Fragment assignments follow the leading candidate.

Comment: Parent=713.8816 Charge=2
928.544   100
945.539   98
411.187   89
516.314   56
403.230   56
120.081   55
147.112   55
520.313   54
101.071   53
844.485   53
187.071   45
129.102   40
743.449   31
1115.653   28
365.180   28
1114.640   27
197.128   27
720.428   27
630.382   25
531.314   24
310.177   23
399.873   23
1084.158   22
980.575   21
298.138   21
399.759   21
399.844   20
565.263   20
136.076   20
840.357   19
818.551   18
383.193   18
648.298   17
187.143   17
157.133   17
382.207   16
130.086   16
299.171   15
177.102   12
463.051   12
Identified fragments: 147.11: y1, 403.23: y4, 516.31: y5, 743.45: y7, 844.49: y8, 945.54: y9, 411.19: b4, 129.10: y1-H2O, 130.09: y1-NH3, 565.26: b6-H2O, 197.13: a2, 383.19: a4, 299.17: int INA, 101.07: Imm-Q
Candidates:
1. [Gln->pyro-Glu]-QLADATTNLINAAK - 99%
Modified residues: cyclisation to pyroglutamate on the N-terminus | Elemental formula: C61H103N17O22 | Calculated monoisotopic mass: 1425.7464 Da | Error: +1.6 ppm | Explained intensity: 47% | Bond coverage: 7 of 13 | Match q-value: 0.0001 | Precursor neutral mass: 1425.749 Da | Order not fixed by the main ion series: Q1-D4, N8-L9, N11-A13
Likely also present: ALQSVGQIVGDVLK, charge 2, m/z 713.92; its peaks: 531.31: y5, 630.38: y6, 928.54: y9, 1114.64: y11

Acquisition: The sample analysed here came from Schistosoma mansoni. Experimental condition: material: esophageal fragment of adult worm; time: adult, 45 days after mouse infection. Proteins were proteolysed with trypsin. Mass spectrometer used: Q Exactive HF.